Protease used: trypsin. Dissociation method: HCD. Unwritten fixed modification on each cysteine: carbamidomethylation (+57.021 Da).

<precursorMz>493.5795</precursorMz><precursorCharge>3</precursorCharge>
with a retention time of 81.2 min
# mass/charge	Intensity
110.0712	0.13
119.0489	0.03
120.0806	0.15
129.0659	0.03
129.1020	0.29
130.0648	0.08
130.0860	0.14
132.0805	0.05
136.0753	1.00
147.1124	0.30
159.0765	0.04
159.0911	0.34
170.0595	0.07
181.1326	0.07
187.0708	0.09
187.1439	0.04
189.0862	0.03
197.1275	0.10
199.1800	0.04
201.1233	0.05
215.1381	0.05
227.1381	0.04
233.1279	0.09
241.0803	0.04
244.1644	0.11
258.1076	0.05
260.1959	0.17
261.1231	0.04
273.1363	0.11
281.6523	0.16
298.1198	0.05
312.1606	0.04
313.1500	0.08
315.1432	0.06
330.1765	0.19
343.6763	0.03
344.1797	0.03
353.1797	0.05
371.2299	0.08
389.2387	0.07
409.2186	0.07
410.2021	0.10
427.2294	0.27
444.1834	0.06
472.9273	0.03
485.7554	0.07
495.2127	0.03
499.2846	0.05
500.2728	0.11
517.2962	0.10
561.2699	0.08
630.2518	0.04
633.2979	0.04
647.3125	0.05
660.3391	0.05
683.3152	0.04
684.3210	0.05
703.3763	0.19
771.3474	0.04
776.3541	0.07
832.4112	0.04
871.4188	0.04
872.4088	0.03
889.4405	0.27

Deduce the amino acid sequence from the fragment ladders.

A precursor at m/z 493.5795 with charge 3+ means a neutral mass of 1477.717 Da.

y series, read from the C-terminus, starting from water plus a proton (19.018):
y1 147.1124: +128.0946 = K
y2 260.1959: +113.0835 = L/I
y3 389.2387: +129.0428 = E
y4 517.2962: +128.0575 = Q
y5 703.3763: +186.0801 = W
y6 832.4112: +129.0349 = E
y7 889.4405: +57.0293 = G
Final y -> MH+: 589.28 = a gap, not read here

b-ion series, N-terminus onward, starting at 1.007 (a proton):
b 330.1765: +329.1692 = a gap, not read here
b 427.2294: +97.0529 = P
b 647.3125: +220.0831 = possibly G + Y
b 776.3541: +129.0416 = E

Given the precursor mass, the b ion at 427.2294 and the y ion at 889.4405 break bonds that are 163.06 apart: Y

The steps fix [329.1692]PYGEWQELK, where a mass stands for residues that they leave open. L = Leu or Ile.

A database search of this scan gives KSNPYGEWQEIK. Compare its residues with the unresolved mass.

- KSN: calculated 329.170, observed 329.1692
Calculated mass 1477.720 Da; observed 1477.717 Da.

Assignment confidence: confident
Matched peaks: y(1)+ (147.1124) | y(2)+ (260.1959) | y(3)+ (389.2387) | y(4)+ (517.2962) | y(5)+ (703.3763) | y(6)+ (832.4112) | y(7)+ (889.4405) | b(3)+ (330.1765) | b(4)+ (427.2294) | b(6)+ (647.3125) | b(7)+ (776.3541) | y(1)-H2O+ (129.1020) | y(1)-NH3+ (130.0860) | y(3)-H2O+ (371.2299) | y(4)-H2O+ (499.2846) | y(4)-NH3+ (500.2728) | y(5)-NH3++ (343.6763) | y(7)-NH3+ (872.4088) | b(3)-NH3+ (313.1500) | b(4)-H2O+ (409.2186) | b(4)-NH3+ (410.2021) | int(GE-CO) (159.0765) | int(GE) (187.0708) | int(PY-CO) (233.1279) | int(QE) (258.1076) | int(PY) (261.1231) | int(WQ) (315.1432) | int(EWQ) (444.1834) | Y immonium (136.0753) | W immonium (159.0911)